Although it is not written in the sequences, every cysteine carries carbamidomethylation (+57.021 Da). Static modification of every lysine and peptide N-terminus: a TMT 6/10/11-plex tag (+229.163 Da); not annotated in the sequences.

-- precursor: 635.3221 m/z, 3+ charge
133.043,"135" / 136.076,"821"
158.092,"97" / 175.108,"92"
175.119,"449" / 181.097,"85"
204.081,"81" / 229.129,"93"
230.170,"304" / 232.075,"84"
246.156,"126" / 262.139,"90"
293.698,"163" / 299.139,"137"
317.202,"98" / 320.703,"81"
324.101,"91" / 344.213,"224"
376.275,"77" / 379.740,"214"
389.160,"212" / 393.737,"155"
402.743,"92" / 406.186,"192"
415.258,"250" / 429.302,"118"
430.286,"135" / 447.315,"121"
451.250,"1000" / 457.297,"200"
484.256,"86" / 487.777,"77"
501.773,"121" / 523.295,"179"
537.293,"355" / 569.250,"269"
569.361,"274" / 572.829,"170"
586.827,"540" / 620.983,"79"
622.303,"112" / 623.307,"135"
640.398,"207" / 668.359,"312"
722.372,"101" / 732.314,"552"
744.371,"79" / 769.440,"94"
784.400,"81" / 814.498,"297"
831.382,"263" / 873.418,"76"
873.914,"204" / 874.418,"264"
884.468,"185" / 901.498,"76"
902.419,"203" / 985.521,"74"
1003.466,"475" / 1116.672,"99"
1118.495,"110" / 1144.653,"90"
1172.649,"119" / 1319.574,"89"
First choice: SLRAEDTAVYYCAR 99%
Elemental formula: C79[13C]4H131N22[15N]O26S; Cleavage: one end was not made by the enzyme
Peaks accounted for: 133.043: imm C(cam); 136.076: imm Y; 158.092: y1-NH3; 175.119: y1; 204.081: internal CA-CO; 229.129: y2-NH3; 230.170: cleaved tag; 232.075: internal CA; 246.156: y2; 293.698: b3++; 317.202: b1; 320.703: b4-NH3++; 324.101: internal YC; 389.160: y3-NH3; 393.737: b5++; 406.186: y3; 430.286: b2; 451.250: b6++; 501.773: b7++; 537.293: b8++; 569.250: y4; 569.361: b3-NH3; 586.827: b9++; 640.398: b4-NH3; 668.359: b10++; 732.314: y5; 769.440: b5-NH3; 831.382: y6; 884.468: b6-NH3; 901.498: b6; 902.419: y7; 985.521: b7-NH3; 1003.466: y8; 1118.495: y9; 1144.653: a9; 1172.649: b9

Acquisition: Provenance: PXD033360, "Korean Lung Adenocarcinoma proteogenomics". The sample comes from Homo sapiens. The peptides result from digestion with trypsin. The fragmentation method was HCD, and the measurements were made on Q Exactive.